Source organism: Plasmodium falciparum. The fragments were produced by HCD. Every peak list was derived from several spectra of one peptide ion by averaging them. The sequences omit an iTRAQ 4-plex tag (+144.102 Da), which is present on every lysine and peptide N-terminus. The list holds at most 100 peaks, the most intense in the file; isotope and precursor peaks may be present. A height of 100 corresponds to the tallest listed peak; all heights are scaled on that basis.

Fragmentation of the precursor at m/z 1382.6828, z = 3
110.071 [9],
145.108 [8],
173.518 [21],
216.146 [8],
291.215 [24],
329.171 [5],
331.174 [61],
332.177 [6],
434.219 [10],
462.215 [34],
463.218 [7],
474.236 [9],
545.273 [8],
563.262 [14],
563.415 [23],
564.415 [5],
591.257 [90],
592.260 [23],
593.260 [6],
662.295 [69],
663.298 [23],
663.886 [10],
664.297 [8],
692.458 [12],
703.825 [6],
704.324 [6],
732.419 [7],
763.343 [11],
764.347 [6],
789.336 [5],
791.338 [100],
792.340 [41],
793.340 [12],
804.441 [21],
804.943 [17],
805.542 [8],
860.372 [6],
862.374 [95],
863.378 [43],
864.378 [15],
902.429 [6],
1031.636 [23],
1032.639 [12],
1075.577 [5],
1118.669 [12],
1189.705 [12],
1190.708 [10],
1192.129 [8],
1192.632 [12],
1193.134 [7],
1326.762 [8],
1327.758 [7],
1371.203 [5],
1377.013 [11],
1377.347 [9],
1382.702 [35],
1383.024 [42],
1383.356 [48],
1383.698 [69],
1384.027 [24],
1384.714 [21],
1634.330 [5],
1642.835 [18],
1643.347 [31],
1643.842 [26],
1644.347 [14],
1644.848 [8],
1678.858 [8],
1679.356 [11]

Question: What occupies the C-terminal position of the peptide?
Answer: K (lysine).

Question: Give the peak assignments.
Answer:
110.07,H immonium
145.11,intact tag
216.15,b1
291.22,y1
331.17,b2
332.18,b2 isotope
434.22,a3
462.22,b3
463.22,b3 isotope
474.24,internal-PTFQ
545.27,internal-PTFQA
563.26,a4
563.42,y2
564.42,y2 isotope
591.26,b4
592.26,b4 isotope
593.26,b4 2nd isotope
662.30,b5
663.30,b5 isotope
663.89,y9 2+
664.30,b5 2nd isotope
692.46,y3
732.42,y10 2+
763.34,a6
764.35,a6 isotope
791.34,b6
792.34,b6 isotope
793.34,b6 2nd isotope
804.44,y12 2+
804.94,y12 2+ isotope
805.54,y4
862.37,b7
863.38,b7 isotope
864.38,b7 2nd isotope
1031.64,y6
1032.64,y6 isotope
1118.67,y7
1189.71,y8
1190.71,y8 isotope
1192.13,y19 2+
1192.63,y19 2+ isotope
1193.13,y19 2+ 2nd isotope
1326.76,y9
1327.76,y9 isotope
1377.01,p-NH3 3+
1377.35,p-NH3 3+ isotope
1382.70,p 3+
1383.02,p 3+ isotope
1383.36,p 3+ 2nd isotope
1383.70,p 3+ 3rd isotope
1634.33,y27-NH3 2+
1642.84,y27 2+
1643.35,y27 2+ isotope
1643.84,y27 2+ 2nd isotope
1644.35,y27 2+ 3rd isotope

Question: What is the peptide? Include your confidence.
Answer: ADMEAEAPTFQALEDFSAELIDSGHHASPEIEKK, 0.99

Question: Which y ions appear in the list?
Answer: y1, y2, y3, y4, y6, y7, y8, y9, y10, y12, y19 and y27.

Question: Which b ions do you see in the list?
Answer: b1, b2, b3, b4, b5, b6 and b7.

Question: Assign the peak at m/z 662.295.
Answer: It is b5 at m/z 662.295: the first 5 residues (ADMEA), charge 1+.